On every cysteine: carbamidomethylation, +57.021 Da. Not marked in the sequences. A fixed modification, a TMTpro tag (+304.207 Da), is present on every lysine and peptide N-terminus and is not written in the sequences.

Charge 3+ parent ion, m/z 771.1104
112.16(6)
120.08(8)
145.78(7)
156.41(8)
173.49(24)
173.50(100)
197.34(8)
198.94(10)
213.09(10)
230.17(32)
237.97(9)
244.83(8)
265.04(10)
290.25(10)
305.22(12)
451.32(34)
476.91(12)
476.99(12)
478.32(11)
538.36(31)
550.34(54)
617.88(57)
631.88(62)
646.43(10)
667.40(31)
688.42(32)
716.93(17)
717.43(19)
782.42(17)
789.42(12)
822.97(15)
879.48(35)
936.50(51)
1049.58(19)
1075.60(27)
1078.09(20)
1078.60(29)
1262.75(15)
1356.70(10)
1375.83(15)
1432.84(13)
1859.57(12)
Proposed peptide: KAFSGYLGPDESK - high
PTMs: only the fixed ones
Monoisotopic mass: 2310.3041 Da
Explained intensity: 55%
Source protein: S-formylglutathione hydrolase (Esd, Q9R0P3)
Position in protein: 186-198
Organism: Mus musculus
Observed mass: 2310.309 Da
Fragment ions:
451.32 → y1
538.36 → y2
667.40 → y3
782.42 → y4
879.48 → y5
936.50 → y6
1049.58 → y7
1356.70 → y10
478.32 → b3^2+
550.34 → b5^2+
1262.75 → b6
631.88 → b6^2+
1375.83 → b7
688.42 → b7^2+
1432.84 → b8
716.93 → b8^2+
822.97 → b10^2+
213.09 → PD internal
120.08 → immonium F
305.22 → whole tag
717.43 → b8^2+ 13C

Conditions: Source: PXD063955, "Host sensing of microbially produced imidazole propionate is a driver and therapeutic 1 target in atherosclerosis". Source organism: Mus musculus. Enzymatic digestion was performed using trypsin. Instrument: Orbitrap Fusion (fragmentation by HCD).